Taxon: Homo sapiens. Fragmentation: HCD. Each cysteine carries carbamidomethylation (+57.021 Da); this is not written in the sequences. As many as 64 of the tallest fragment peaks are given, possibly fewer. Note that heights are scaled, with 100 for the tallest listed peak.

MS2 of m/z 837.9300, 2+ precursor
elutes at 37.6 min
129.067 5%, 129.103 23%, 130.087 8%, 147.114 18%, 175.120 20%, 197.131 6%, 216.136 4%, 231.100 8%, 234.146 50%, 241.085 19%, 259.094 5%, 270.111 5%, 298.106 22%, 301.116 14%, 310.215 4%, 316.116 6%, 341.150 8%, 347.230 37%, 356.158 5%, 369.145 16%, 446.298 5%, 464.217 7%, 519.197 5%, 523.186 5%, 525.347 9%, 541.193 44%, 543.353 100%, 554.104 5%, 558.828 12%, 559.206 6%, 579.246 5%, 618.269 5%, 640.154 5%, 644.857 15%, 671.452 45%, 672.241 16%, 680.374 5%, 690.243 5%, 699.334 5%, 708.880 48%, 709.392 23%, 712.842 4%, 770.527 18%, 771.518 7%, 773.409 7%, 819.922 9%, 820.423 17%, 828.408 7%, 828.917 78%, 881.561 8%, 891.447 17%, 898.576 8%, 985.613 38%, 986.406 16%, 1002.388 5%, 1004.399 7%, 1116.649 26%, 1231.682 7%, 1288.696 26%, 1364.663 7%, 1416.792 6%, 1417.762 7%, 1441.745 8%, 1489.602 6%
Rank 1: EEGAGDMSQVKPVLSK, 99%
Mods: none; Chemical formula: C70H119N19O26S; Precursor mass error: +9.6 ppm; Matched intensity: 80%; Bonds covered: 15 of 15; From protein: C-Jun-amino-terminal kinase-interacting protein 3 (MAPK8IP3, Q9UPT6)
Assignments: 147.114 -> y1; 234.146 -> y2; 347.230 -> y3; 446.298 -> y4; 543.353 -> y5; 671.452 -> y6; 770.527 -> y7; 898.576 -> y8; 985.613 -> y9; 1116.649 -> y10; 558.828 -> y10++; 1231.682 -> y11; 1288.696 -> y12; 644.857 -> y12++; 680.374 -> y13++; 708.880 -> y14++; 773.409 -> y15++; 259.094 -> b2; 316.116 -> b3; 559.206 -> b6; 690.243 -> b7; 1004.399 -> b10; 129.103 -> y1-H2O; 130.087 -> y1-NH3; 216.136 -> y2-H2O; 525.347 -> y5-H2O; 881.561 -> y8-NH3; 241.085 -> b2-H2O; 298.106 -> b3-H2O; 369.145 -> b4-H2O; 541.193 -> b6-H2O; 672.241 -> b7-H2O; 986.406 -> b10-H2O; 712.842 -> b14-NH3++; 231.100 -> a2; 828.917 -> precursor-H2O++; 129.067 -> int(GA); 197.131 -> int(PV); 301.116 -> int(GAGD); 310.215 -> int(PVL)